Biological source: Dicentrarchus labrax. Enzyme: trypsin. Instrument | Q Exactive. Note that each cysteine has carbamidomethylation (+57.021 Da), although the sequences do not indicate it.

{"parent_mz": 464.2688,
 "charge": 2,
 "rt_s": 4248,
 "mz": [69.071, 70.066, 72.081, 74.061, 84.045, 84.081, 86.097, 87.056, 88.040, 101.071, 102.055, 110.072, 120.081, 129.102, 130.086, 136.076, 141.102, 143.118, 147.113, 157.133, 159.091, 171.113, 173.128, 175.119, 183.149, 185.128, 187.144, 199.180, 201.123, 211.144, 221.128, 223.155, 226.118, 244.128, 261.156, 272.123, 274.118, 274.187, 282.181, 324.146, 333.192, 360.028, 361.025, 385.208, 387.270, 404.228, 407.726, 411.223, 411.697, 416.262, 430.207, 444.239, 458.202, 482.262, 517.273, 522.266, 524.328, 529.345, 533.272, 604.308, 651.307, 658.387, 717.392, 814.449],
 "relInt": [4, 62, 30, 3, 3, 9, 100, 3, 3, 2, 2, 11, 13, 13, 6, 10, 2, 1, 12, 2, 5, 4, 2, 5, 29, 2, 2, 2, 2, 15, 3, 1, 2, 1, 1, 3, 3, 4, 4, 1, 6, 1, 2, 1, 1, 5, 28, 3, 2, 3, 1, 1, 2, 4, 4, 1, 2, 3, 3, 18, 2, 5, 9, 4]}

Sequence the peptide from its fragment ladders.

Neutral precursor mass: 926.523 Da, from m/z 464.2688 at charge 2+.

y series (read from the C-terminus; start 19.018, water plus a proton):
y1 147.113: +128.095 = K
y2 333.192: +186.079 = W
y3 404.228: +71.036 = A
y4 533.272: +129.044 = E
y5 604.308: +71.036 = A
y6 717.392: +113.084 = L/I
y7 814.449: +97.057 = P
End of the y ladder to MH+: 113.08 = L/I

Result: IPLAEAWK, 926.523 Da (calculated). Caveat: nothing in these steps tells L from I.

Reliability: confident, 99%
Peak annotations:
imm(P): 70.066
imm(E-H2O): 84.045
imm(K-NH3): 84.081
imm(L/I): 86.097
imm(E): 102.055
y1-H2O: 129.102
y1-NH3: 130.086
y1: 147.113
internal-LA-CO: 157.133
imm(W): 159.091
a2: 183.149
internal-LA: 185.128
b2: 211.144
internal-AEA: 272.123
internal-PLA: 282.181
y2: 333.192
internal-LAEA: 385.208
y3: 404.228
y7 2+: 407.726
internal-PLAE: 411.223
internal-AEAW: 458.202
internal-PLAEA: 482.262
y4: 533.272
y5: 604.308
y6: 717.392
y7: 814.449